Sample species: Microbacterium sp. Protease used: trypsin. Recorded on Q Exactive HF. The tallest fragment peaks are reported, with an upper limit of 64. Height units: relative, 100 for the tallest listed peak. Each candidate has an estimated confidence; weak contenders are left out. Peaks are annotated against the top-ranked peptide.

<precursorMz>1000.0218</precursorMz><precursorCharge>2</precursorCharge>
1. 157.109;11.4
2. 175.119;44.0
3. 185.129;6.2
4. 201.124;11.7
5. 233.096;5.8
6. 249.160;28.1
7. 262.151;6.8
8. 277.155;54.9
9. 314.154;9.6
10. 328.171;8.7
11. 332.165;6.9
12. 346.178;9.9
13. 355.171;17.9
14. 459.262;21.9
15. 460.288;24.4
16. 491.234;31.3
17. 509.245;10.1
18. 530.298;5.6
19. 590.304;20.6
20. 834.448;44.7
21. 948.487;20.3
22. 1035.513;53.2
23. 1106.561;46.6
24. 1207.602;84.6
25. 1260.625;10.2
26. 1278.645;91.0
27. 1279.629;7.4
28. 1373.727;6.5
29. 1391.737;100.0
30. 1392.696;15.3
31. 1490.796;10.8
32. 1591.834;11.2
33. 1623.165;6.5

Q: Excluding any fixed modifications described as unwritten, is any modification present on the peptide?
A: No, none.

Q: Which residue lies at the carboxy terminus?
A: Residue: arginine (R).

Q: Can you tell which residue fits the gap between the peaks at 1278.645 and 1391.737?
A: Between the peaks lies a gap of 113.092, matching leucine or isoleucine (L/I), for which the residue mass is 113.084.

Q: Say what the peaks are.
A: 175.119: y1 | 262.151: y2 | 834.448: y7 | 948.487: y8 | 1035.513: y9 | 1106.561: y10 | 1207.602: y11 | 1278.645: y12 | 1391.737: y13 | 1490.796: y14 | 1591.834: y15 | 277.155: b2 | 509.245: b4 | 157.109: y1-H2O | 1260.625: y12-H2O | 1373.727: y13-H2O | 491.234: b4-H2O | 590.304: b5-H2O | 249.160: a2 | 185.129: int IA | 201.124: int TV | 233.096: int MT | 314.154: int MTV-H2O | 328.171: int LMT-H2O | 332.165: int MTV | 346.178: int LMT

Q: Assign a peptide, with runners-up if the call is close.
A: {"YLMTVIATASNPQFTVSR": 0.99}

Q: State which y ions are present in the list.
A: y1, y2, y7, y8, y9, y10, y11, y12, y13, y14 and y15.